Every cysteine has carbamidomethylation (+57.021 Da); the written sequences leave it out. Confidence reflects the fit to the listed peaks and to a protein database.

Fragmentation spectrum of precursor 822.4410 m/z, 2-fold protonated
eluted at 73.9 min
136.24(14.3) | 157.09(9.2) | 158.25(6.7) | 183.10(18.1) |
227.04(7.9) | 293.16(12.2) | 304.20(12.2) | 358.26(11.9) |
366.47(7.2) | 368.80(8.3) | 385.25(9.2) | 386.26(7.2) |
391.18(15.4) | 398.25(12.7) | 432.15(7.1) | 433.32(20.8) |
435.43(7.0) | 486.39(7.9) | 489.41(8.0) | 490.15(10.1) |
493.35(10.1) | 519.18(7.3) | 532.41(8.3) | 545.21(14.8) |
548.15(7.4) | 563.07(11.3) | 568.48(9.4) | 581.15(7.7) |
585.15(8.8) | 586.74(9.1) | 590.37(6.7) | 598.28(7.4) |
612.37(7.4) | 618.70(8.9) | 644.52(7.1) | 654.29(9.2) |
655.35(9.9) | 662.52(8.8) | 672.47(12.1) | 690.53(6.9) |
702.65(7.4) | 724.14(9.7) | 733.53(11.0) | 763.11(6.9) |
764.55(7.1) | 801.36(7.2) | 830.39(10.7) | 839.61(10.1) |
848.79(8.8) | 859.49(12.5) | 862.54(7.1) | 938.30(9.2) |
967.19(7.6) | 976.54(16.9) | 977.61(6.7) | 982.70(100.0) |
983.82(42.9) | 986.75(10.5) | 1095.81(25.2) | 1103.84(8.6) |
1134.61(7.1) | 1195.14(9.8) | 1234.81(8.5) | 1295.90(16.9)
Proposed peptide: QGYTVIPVNPSLAER (confidence 90%)
Elemental formula: C73H118N20O23 | Calculated mass: 1642.8679 Da | Share of listed intensity explained: 38% | Bonds covered: 6 of 14 | Order taken from the database: Q1-Y3, P7-N9, P10-A13, E14-R15
Fragment assignments: 982.70 (y(9)) | 983.82 (y(9) iso1) | 1095.81 (y(10)) | 433.32 (b(4)-NH3) | 1295.90 (y(12)) | 136.24 (Imm-Y) | 304.20 (y(2)) | 672.47 (y(6)) | 358.26 (y(3)-NH3) | 662.52 (b(6)) | 532.41 (b(5)-NH3) | 598.28 (y(11)²⁺) | 644.52 (b(6)-H2O)

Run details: Enzymatic digestion was performed using trypsin. The spectra were recorded with HCD fragmentation. Fragment masses are of low resolution, good to about 0.5 m/z.